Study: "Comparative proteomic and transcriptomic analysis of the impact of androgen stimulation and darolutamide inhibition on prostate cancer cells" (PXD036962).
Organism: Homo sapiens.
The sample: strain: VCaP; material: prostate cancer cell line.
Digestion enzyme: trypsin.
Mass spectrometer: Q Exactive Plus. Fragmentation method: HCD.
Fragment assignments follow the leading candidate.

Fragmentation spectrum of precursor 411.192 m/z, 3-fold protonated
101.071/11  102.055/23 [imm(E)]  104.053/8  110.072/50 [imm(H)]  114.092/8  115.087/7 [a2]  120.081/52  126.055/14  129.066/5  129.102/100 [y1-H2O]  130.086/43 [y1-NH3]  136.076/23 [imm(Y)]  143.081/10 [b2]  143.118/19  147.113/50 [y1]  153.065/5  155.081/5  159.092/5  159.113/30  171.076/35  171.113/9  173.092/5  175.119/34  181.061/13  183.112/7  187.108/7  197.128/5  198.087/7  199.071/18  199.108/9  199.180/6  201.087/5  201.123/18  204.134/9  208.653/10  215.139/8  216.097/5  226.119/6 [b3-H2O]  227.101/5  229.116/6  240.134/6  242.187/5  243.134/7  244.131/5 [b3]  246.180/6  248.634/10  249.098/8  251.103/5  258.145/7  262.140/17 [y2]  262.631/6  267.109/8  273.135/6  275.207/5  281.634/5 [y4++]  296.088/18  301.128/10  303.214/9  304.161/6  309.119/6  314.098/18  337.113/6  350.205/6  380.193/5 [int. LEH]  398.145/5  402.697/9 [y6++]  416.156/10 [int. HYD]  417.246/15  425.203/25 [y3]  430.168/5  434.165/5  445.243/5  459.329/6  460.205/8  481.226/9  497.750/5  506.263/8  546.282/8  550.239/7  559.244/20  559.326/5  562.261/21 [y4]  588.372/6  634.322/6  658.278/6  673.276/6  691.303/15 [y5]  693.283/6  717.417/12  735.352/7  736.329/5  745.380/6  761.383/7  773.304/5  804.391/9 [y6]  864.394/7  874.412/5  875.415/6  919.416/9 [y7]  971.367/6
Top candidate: AATS[Dehydrated]DLEHYDK 55%; else AAT[Dehydrated]SDLEHYDK 30%; else AATSD[Dehydrated]LEHYDK 5%
Localization is not certain.
Protein: Nucleobindin-2 (NUCB2, P80303); Taxon: Homo sapiens; Precursor neutral mass: 1230.554 Da